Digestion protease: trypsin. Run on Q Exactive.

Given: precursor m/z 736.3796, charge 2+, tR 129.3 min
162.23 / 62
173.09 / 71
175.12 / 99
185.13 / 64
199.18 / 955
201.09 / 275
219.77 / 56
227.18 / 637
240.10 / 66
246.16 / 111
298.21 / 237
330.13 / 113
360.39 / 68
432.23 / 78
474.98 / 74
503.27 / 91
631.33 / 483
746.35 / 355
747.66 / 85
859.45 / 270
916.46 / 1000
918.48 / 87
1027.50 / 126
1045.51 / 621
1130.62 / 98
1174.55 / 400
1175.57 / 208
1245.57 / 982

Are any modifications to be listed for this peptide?
Negative.

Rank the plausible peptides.
LLAEEGLDQAWAR
Probability correct: 0.99

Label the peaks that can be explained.
916.46 [y8]; 1245.57 [y11]; 199.18 [a2]; 227.18 [b2]; 1045.51 [y9]; 631.33 [y5]; 1174.55 [y10]; 746.35 [y6]; 201.09 [internal AE]; 859.45 [y7]; 298.21 [b3]; 1027.50 [y9-18]; 330.13 [internal AEE]; 246.16 [y2]; 175.12 [y1]; 503.27 [y4]; 432.23 [y3]; 173.09 [internal AE-28]; 185.13 [internal LA]

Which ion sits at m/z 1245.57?
m/z 1245.57 = y11; the last 11 residues (AEEGLDQAWAR), charge 1+.

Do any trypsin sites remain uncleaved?
No site was missed.